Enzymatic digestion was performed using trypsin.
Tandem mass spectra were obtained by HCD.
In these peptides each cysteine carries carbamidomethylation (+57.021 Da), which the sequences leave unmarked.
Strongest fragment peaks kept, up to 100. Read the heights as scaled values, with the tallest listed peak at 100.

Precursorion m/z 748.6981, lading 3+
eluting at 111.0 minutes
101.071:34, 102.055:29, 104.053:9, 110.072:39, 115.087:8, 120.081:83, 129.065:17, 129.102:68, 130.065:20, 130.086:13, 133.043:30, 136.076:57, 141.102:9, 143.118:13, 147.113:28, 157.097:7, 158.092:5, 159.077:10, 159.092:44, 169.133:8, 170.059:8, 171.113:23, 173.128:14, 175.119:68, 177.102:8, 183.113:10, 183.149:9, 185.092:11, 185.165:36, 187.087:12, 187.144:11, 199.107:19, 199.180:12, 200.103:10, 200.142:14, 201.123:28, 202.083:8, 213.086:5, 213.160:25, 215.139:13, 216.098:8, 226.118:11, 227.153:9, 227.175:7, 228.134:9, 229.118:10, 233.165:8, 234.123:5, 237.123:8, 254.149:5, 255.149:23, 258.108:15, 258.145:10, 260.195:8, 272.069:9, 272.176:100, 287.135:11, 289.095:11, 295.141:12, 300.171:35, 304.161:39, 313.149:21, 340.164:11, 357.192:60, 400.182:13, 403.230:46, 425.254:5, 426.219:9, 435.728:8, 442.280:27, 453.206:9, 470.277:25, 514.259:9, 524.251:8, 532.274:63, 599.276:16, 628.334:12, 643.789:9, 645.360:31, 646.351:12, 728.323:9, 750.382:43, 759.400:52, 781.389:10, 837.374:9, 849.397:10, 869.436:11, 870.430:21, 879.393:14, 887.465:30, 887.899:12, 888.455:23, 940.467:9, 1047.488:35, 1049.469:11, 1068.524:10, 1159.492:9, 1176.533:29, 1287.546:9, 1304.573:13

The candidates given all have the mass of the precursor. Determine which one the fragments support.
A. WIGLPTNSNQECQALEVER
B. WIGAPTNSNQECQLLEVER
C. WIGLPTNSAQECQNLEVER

C = WIGLPTNSAQECQNLEVER. Matched b and y ion counts: 10 for A, 7 for B and 15 for C.

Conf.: 0.99
Interpreted peaks: 272.176 [a2], 175.119 [y1], 532.274 [y4], 357.192 [b3], 759.400 [y6], 403.230 [y3], 159.092 [immonium W], 304.161 [y2], 1047.488 [y8], 300.171 [b2], 101.071 [immonium Q], 645.360 [y5], 133.043 [immonium C(cam)], 887.465 [y7], 1176.533 [y9], 102.055 [immonium E], 201.123 [internal EV-CO], 442.280 [a4], 470.277 [b4], 171.113 [internal IG], 870.430 [y7-NH3], 313.149 [internal PTN], 199.107 [internal PT], 599.276 [internal PTNSAQ], 258.108 [internal QE], 879.393 [y15-NH3(2+)], 400.182 [internal PTNS], 1304.573 [y10], 143.118 [internal IG-CO], 628.334 [y5-NH3], 887.899 [y15(2+)], 295.141 [internal PTN-H2O], 287.135 [y2-NH3], 289.095 [internal CQ], 229.118 [internal EV], 200.103 [internal AQ], 159.077 [internal SA], 228.134 [internal NL], 1159.492 [y9-NH3], 514.259 [y4-H2O], 643.789 [y10-H2O(2+)], 202.083 [internal NS], 524.251 [y8(2+)], 216.098 [internal TN], 158.092 [y1-NH3]